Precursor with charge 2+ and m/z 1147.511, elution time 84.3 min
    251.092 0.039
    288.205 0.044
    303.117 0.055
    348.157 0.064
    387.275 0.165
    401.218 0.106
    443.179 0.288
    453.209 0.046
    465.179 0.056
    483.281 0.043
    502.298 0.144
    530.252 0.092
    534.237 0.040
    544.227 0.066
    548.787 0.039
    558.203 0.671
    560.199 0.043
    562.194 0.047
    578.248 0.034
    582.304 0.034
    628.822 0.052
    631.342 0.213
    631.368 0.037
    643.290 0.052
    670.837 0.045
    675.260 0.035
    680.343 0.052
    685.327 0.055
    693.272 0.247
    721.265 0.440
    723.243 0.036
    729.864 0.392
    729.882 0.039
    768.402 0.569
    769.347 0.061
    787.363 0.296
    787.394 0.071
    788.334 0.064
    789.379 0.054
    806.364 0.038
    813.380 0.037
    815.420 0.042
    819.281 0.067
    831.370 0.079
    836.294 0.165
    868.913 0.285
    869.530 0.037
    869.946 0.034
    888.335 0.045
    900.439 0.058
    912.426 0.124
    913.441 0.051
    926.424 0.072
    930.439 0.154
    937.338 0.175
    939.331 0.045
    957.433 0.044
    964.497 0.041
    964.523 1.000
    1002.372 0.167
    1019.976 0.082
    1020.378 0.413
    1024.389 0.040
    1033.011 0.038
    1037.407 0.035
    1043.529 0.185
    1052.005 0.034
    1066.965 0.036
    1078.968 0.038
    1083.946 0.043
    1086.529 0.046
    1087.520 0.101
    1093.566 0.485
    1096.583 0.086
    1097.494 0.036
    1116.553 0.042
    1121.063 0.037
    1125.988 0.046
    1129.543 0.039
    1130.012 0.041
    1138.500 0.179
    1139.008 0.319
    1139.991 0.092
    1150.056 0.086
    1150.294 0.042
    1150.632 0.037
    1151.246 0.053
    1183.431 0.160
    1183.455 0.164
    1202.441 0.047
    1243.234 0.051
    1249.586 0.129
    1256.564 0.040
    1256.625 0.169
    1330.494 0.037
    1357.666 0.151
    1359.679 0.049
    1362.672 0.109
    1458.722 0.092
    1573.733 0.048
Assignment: C[+39.9949]LWDYDTTYEPVHEDVIR
ID confidence: favoured
Matched peaks:
mz,ion
288.205,y2
387.275,y3
443.179,b3
465.179,int(WDY)
502.298,y4
558.203,b4
628.822,y10^2
631.342,y5
670.837,y11-NH3^2
693.272,a5
721.265,b5
729.864,y12^2
768.402,y6
836.294,b6
868.913,y14^2
926.424,y15^2
937.338,b7
964.523,y8
1020.378,b8-H2O
1093.566,y9
1138.500,prec-H2O^2
1139.008,prec-NH3^2
1183.431,b9-H2O
1256.625,y10
1330.494,b10
1357.666,y11
1458.722,y12
1573.733,y13

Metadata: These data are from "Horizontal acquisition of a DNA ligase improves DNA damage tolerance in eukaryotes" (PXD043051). Organism(s): Adineta vaga. Sample conditions: material: whole animal soluble protein extract. The digest was prepared with trypsin. Run on timsTOF Pro.